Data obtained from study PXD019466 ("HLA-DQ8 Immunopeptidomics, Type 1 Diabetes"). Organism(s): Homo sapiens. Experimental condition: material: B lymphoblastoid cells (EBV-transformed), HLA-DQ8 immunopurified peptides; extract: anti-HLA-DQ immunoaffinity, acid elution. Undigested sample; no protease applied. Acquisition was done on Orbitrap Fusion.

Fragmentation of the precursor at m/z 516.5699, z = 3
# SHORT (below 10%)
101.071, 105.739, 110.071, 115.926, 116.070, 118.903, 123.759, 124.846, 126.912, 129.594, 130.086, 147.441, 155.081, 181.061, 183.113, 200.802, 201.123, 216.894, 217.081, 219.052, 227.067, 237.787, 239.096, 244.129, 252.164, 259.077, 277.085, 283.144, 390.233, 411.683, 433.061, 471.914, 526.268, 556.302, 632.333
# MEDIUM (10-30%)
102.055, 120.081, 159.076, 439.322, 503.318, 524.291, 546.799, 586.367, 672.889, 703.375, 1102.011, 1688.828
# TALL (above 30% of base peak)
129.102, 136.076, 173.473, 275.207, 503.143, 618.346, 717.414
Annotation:
- y2, 275.207
- y3, 390.233
- y4, 503.318
- y4^2+, 252.164
- y5, 618.346
- y6, 717.414
- y1-H2O, 129.102
- y1-NH3, 130.086
- y2-NH3^2+, 129.594
- b2-H2O, 227.067
- b4-H2O, 503.143
- a1, 102.055
- a2, 217.081
- internal DK, 244.129
- internal EM(+15.99)-H2O, 259.077
- internal EM(+15.99), 277.085
- Imm-F, 120.081
- Imm-Y, 136.076
Proposed sequence: EDEM(+15.99)FYVDLDKK (prob. 0.90)
Calculated monoisotopic mass: 1546.6861 Da
Precursor error: +1.1 ppm
Backbone bonds with an ion: 5 of 11
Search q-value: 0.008
Protein's organism: Homo sapiens